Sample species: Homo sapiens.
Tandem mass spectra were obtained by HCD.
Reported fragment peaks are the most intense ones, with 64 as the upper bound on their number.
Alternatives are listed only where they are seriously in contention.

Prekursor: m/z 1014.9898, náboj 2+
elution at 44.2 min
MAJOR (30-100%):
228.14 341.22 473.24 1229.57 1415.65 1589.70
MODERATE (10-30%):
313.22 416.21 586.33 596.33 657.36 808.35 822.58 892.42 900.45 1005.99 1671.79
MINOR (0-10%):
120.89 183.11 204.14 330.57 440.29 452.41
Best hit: AVLVC[Carbamidomethyl]AWAEEGADALGPDGK, 90%
Molecular formula: C88H137N23O30S | Precursor error: +1.4 ppm | From protein: Ketohexokinase (KHK, P50053) | Position in protein: 219-238 | Taxon: Homo sapiens | Residues the ladder does not order: A1-A6, A8-E10, G11-D13, P17-D18, G19-K20
Annotation: 204.14 is y2 | 416.21 is y4 | 473.24 is y5 | 586.33 is y6 | 596.33 is b6-H2O | 657.36 is y7 | 900.45 is y10 | 1005.99 is precursor-H2O^2 | 1229.57 is y13 | 1415.65 is y14